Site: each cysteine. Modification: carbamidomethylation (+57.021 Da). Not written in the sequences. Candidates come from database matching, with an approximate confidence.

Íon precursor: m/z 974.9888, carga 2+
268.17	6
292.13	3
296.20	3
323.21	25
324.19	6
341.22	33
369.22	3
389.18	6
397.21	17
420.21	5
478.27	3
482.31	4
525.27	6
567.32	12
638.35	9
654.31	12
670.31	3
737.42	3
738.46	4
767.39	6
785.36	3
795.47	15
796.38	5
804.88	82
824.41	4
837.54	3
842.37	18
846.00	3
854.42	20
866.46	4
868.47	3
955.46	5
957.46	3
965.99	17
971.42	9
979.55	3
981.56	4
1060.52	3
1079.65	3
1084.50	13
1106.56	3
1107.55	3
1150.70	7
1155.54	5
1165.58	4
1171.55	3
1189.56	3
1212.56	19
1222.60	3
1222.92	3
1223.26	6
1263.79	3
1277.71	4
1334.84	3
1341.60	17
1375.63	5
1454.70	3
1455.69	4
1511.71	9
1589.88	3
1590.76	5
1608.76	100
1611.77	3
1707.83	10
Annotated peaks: 420.21 is y4; 654.31 is y6; 785.36 is y7; 842.37 is y8; 971.42 is y9; 1084.50 is y10; 1155.54 is y11; 1212.56 is y12; 1341.60 is y13; 1454.70 is y14; 1511.71 is y15; 1608.76 is y16; 804.88 is y16++; 1707.83 is y17; 854.42 is y17++; 341.22 is b3; 737.42 is b7; 1590.76 is y16-H2O; 796.38 is y16-NH3++; 323.21 is b3-H2O; 324.19 is b3-NH3; 478.27 is b5-NH3; 965.99 is prec-H2O++; 268.17 is int. PGL; 292.13 is int. SFG; 397.21 is int. PGLE; 525.27 is int. PGLEGA; 1455.69 is y14 isotope
Likeliest peptide: QIVPGLEGALEGMSFGESK, probability 0.99
PTMs: none | Chemical formula: C85H137N21O29S | Precursor error: +1.0 ppm | Explained intensity: 75% | Cleavages seen: 13 of 18 | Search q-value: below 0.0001 | Protein: Peptidyl-prolyl cis-trans isomerase (slyD, Q1D9P9) | Location: 40-58 | Protein's organism: Myxococcus xanthus | Order taken from the database: Q1-I2, S14-F15, G16-K19

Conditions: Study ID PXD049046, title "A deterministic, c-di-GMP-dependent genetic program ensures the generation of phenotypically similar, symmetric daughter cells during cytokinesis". Taxonomy: Myxococcus xanthus. The study asks how the diguanylate cyclase DmxA is recruited to the cell division site in Myxococcus xanthus and how its cytokinesis-timed c-di-GMP burst yields phenotypically similar daughter cells. Proximity labelling with miniTurbo-tagged baits (DmxA, FtsK) versus an sfGFP-miniTurbo control was used in cephalexin-treated cells to find divisome partners. Peptides were generated by digestion with trypsin. Acquisition details: instrument Orbitrap Exploris 480, fragmentation HCD.